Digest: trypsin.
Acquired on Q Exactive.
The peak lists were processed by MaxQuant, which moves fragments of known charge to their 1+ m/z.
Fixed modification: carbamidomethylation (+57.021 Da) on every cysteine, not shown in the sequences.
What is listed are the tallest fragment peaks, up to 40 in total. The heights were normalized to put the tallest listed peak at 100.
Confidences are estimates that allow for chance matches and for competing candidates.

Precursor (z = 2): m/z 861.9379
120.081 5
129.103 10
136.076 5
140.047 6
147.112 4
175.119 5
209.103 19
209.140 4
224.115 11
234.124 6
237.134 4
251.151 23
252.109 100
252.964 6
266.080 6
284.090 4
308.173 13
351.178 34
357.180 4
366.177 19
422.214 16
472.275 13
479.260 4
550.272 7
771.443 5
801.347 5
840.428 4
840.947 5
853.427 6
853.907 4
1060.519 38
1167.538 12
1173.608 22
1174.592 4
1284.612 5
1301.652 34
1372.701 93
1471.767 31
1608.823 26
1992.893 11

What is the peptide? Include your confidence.
#1 (carb)-AHVAQLCENAGLLQR, probability 85%
#2 something unlisted, probability 15%

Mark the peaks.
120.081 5 unassigned
129.103 10 unassigned
136.076 5 unassigned
140.047 6 unassigned
147.112 4 unassigned
175.119 5 y1
209.103 19 unassigned
209.140 4 int. HV-CO
224.115 11 a2
234.124 6 unassigned
237.134 4 int. HV
251.151 23 unassigned
252.109 100 b2
252.964 6 unassigned
266.080 6 unassigned
284.090 4 unassigned
308.173 13 int. HVA
351.178 34 b3
357.180 4 unassigned
366.177 19 unassigned
422.214 16 b4
472.275 13 unassigned
479.260 4 unassigned
550.272 7 b5
771.443 5 y7
801.347 5 unassigned
840.428 4 unassigned
840.947 5 unassigned
853.427 6 precursor-NH3^2
853.907 4 unassigned
1060.519 38 y9
1167.538 12 unassigned
1173.608 22 y10
1174.592 4 unassigned
1284.612 5 unassigned
1301.652 34 y11
1372.701 93 y12
1471.767 31 y13
1608.823 26 y14
1992.893 11 unassigned

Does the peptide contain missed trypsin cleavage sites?
No, none.